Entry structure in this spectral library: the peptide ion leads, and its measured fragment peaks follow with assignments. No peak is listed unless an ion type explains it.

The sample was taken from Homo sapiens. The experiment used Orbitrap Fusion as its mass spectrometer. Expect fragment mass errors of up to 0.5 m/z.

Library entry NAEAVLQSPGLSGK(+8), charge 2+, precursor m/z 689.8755
* 137.1 | 52 <y1-H2O>
* 155.1 | 29 <y1>
* 158.1 | 38 <a2>
* 169.1 | 19 <b2-NH3>
* 186.1 | 71 <b2>
* 282.1 | 15 <y3-NH3>
* 298.1 | 25 <b3-NH3>
* 299.2 | 38 <y3>
* 315.1 | 51 <b3>
* 368.2 | 22 <b4-H2O>
* 369.1 | 28 <b4-NH3>
* 386.1 | 50 <b4>
* 387.2 | 15 <b4 iso1>
* 485.2 | 16 <b5>
* 566.3 | 100 <y6>
* 567.3 | 23 <y6 iso1>
* 653.4 | 76 <y7>
* 654.3 | 20 <y7 iso1>
* 764.4 | 29 <y8-NH3>
* 781.4 | 31 <y8>
* 894.4 | 64 <y9>
* 895.5 | 33 <y9 iso1>
* 993.5 | 41 <y10>
* 994.6 | 15 <y10 iso1>
* 1064.6 | 26 <y11>
* 1065.5 | 22 <y11 iso1>
Conf.: very high

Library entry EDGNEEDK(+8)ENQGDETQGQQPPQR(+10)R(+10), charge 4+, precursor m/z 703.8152
* 185.1 | 11 <y1>
* 245.0 | 9 <b2>
* 493.8 | 37 <y8^2+>
* 608.4 | 32 <y10^2+>
* 758.9 | 100 <y13^2+>
* 822.9 | 22 <y14^2+>
* 850.9 | 8 <y22-H2O^3+>
* 879.9 | 28 <y15^2+>
* 944.6 | 20 <y16^2+>
Conf.: very high

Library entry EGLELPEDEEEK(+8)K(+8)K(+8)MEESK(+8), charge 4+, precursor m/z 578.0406
* 169.0 | 6 <b2-H2O>
* 187.1 | 10 <b2>
* 215.1 | 19 <b4^2+>
* 224.1 | 5 <y2-H2O>
* 242.1 | 24 <y2>
* 282.1 | 17 <b3-H2O>
* 300.2 | 7 <b3>
* 353.1 | 4 <y3-H2O>
* 371.1 | 6 <y3>
* 411.2 | 12 <b4-H2O>
* 500.2 | 5 <y4>
* 520.3 | 7 <y8^2+>
* 590.1 | 100 <y14^3+>
* 631.3 | 13 <y5>
* 632.2 | 5 <y5 iso1>
* 649.4 | 6 <y10^2+>
* 762.5 | 11 <y12-H2O^2+>
* 767.4 | 16 <y6>
* 771.5 | 34 <y12^2+>
* 827.0 | 23 <y13-H2O^2+>
* 836.0 | 44 <y13^2+>
* 884.5 | 52 <y14^2+>
* 903.5 | 11 <y7>
* 904.4 | 6 <y7 iso1>
* 1039.5 | 7 <y8>
* 1168.6 | 6 <y9>
Conf.: very high